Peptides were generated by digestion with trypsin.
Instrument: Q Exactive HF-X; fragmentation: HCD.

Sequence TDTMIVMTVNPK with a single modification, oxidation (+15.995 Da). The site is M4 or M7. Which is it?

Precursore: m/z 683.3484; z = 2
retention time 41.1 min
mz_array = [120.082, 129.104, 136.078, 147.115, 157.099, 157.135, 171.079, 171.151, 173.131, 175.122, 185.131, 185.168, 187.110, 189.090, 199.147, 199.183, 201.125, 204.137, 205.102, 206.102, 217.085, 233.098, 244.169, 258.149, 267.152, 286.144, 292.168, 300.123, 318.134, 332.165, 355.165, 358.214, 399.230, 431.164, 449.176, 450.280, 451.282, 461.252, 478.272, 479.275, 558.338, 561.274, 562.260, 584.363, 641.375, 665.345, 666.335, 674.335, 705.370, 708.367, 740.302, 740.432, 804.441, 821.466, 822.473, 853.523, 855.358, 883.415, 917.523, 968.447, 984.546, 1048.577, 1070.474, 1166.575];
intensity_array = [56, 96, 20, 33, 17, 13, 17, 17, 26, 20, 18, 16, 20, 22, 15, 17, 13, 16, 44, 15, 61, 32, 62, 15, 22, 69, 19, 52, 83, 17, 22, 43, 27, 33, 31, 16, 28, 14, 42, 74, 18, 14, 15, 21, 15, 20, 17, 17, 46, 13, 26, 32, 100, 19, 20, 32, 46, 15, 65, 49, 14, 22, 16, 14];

Looking at y6 at 705.370, y7 at 804.441 and y8 at 917.523, the match is with M7, not with M4. The location is M7: TDTMIVM[+15.9949]TVNPK.

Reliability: 0.99
Fragment ions:
* 129.10 = y1-H2O
* 147.12 = y1
* 189.09 = a2
* 217.09 = b2
* 244.17 = y2
* 300.12 = b3-H2O
* 318.13 = b3
* 358.21 = y3
* 431.16 = b4-H2O
* 449.18 = b4
* 461.25 = int(IVM[+15.9949]T)
* 558.34 = y5
* 562.26 = b5
* 705.37 = y6
* 804.44 = y7
* 853.52 = y8-CH4SO
* 917.52 = y8
* 1048.58 = y9